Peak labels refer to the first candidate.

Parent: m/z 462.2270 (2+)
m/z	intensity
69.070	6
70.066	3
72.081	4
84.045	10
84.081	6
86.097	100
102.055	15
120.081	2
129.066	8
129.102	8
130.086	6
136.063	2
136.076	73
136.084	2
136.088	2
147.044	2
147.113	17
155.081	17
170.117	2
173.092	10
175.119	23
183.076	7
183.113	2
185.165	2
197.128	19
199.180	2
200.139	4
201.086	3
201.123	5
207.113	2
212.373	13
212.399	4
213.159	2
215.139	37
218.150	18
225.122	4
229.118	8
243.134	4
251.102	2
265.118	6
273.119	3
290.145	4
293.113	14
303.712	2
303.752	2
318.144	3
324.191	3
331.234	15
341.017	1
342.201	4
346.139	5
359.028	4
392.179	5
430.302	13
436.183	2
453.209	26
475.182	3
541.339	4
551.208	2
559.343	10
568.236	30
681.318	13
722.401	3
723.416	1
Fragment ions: y1 +R (175.12), y2 +D (290.15), y3 +Y (453.21), y4 +D (568.24), y5 +I (681.32), b2 +EI (243.13), y2-NH3 (273.12), y3-NH3 (436.18), y4-NH3 (551.21), b2-H2O (225.12), a1 (102.06), a2 (215.14), int ID-CO (201.12), int ID (229.12), int IID (342.20), int IDY (392.18), imm(E-H2O) (84.05), imm(L/I) (86.10), imm(Y) (136.08)
Sequence: EIIDYDR (0.99)
PTMs: none | Elemental formula: C40H62N10O15 | Theoretical neutral mass: 922.4396 Da | Precursor mass error: -0.2 ppm | Share of listed intensity explained: 58% | Bond coverage: 5 of 6 | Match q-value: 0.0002 | Source protein: Type I restriction enzyme endonuclease subunit (R53137_KAKDMLNK_01138, A0ABM9MXR0) | Residues: 861-867 | Organism: Fructobacillus tropaeoli | Precursor neutral mass: 922.439 Da | Stretches of unproven order: E1-I2

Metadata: Origin (species): Fructobacillus tropaeoli. The study examines how the lactic acid bacterium Fructobacillus tropaeoli CRL 2034 makes selenoproteins. Cells were grown with 0 or 5 ppm selenium, and their cell-free extracts were separated by size-exclusion chromatography with selenium detection by ICP-MS. The main selenium peak was then digested and analysed by shotgun proteomics. Conditions of this sample: strain: CRL 2034; material: cell-free extract; medium: MRSf; time: 24 h growth; extract: size-exclusion chromatography selenium peak fraction, trypsin digest. The digestion used trypsin. Instrument: Q Exactive HF (fragmentation by HCD).